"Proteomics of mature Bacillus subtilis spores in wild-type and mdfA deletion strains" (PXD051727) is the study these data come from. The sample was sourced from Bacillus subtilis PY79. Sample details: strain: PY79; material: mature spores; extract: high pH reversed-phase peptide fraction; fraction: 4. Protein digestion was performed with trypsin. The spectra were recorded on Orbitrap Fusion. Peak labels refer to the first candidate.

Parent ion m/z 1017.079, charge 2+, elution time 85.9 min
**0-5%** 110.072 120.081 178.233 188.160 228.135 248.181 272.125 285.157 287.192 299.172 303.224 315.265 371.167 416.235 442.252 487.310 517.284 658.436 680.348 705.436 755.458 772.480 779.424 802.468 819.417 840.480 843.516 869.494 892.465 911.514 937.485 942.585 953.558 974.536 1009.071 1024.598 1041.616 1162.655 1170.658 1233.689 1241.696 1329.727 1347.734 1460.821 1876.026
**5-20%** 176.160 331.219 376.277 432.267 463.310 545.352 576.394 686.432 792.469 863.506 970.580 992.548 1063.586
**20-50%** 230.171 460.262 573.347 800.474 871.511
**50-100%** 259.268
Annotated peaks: 376.28 is y1 +K[+229.1629]; 463.31 is y2 +S; 576.39 is y3 +L; 705.44 is y4 +E; 792.47 is y5 +S; 863.51 is y6 +A; 992.55 is y7 +E; 1063.59 is y8 +A; 1162.66 is y9 +V; 1233.69 is y10 +A; 1347.73 is y11 +N; 1460.82 is y12 +I; 331.22 is b1 +[+229.1629]-T; 460.26 is b2 +E; 573.35 is b3 +L; 686.43 is b4 +I; 800.47 is b5 +N; 871.51 is b6 +A; 970.58 is b7 +V; 1041.62 is b8 +A; 1170.66 is b9 +E; 1241.70 is b10 +A; 974.54 is y7-H2O; 1329.73 is y11-H2O; 442.25 is b2-H2O; 953.56 is b7-NH3; 1024.60 is b8-NH3; 303.22 is a1; 432.27 is a2; 545.35 is a3; 658.44 is a4; 772.48 is a5; 843.52 is a6; 942.59 is a7; 228.14 is internal IN; 272.13 is internal AEA; 285.16 is internal NAV; 299.17 is internal INA; 230.17 is cleaved tag
Candidate: [+229.1629]-TELINAVAEASELSK[+229.1629]
Assignment confidence: very strong
Modifications: a TMT 6/10/11-plex tag on the N-terminus and a TMT 6/10/11-plex tag on K15
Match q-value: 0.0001
From protein: DNA-binding protein HU 1 (hbs, P08821)
Location: 4-18
Order not fixed by the main ion series: none